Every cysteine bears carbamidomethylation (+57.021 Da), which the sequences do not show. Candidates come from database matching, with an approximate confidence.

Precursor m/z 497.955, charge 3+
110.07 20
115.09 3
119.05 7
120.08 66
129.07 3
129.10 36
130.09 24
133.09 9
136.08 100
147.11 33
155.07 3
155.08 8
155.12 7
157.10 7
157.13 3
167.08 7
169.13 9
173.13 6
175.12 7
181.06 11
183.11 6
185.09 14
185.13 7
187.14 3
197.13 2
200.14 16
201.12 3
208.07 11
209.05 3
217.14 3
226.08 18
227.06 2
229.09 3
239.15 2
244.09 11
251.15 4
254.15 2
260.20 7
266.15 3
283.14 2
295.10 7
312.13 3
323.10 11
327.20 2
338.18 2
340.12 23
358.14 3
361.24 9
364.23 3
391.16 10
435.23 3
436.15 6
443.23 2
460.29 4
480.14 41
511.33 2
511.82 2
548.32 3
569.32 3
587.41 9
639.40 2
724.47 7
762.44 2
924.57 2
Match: ENNLPSLHLITIK (confidence 99%)
Formula: C67H114N18O20 | Calculated mass: 1490.8457 Da | Bonds covered: 9 of 12 | Protein: Protocadherin-12 (PCDH12, Q9NPG4) | Measured neutral mass: 1490.843 Da | Residues the ladder does not order: E1-N2, S6-L7
Marked peaks:
110.07 20 immonium H
115.09 3 unassigned
119.05 7 unassigned
120.08 66 unassigned
129.07 3 unassigned
129.10 36 y1-H2O
130.09 24 y1-NH3
133.09 9 unassigned
136.08 100 unassigned
147.11 33 y1
155.07 3 unassigned
155.08 8 unassigned
155.12 7 unassigned
157.10 7 unassigned
157.13 3 unassigned
167.08 7 unassigned
169.13 9 unassigned
173.13 6 unassigned
175.12 7 unassigned
181.06 11 unassigned
183.11 6 unassigned
185.09 14 unassigned
185.13 7 unassigned
187.14 3 unassigned
197.13 2 unassigned
200.14 16 unassigned
201.12 3 unassigned
208.07 11 unassigned
209.05 3 unassigned
217.14 3 unassigned
226.08 18 b2-H2O
227.06 2 b2-NH3
229.09 3 unassigned
239.15 2 unassigned
244.09 11 b2
251.15 4 unassigned
254.15 2 unassigned
260.20 7 y2
266.15 3 unassigned
283.14 2 unassigned
295.10 7 unassigned
312.13 3 unassigned
323.10 11 unassigned
327.20 2 unassigned
338.18 2 SLH internal
340.12 23 b3-H2O
358.14 3 b3
361.24 9 y3
364.23 3 LHL internal
391.16 10 unassigned
435.23 3 PSLH internal
436.15 6 unassigned
443.23 2 unassigned
460.29 4 unassigned
480.14 41 unassigned
511.33 2 y9^2
511.82 2 unassigned
548.32 3 PSLHL internal
569.32 3 unassigned
587.41 9 y5
639.40 2 unassigned
724.47 7 y6
762.44 2 unassigned
924.57 2 y8

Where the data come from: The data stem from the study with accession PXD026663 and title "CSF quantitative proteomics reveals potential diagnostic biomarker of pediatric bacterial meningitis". The sample was prepared from Homo sapiens. Recorded for this sample: material: cerebrospinal fluid. The protease used was trypsin. Which instrument? Q Exactive. Processing: isotope clusters collapsed and converted to charge 1; other peaks left as measured.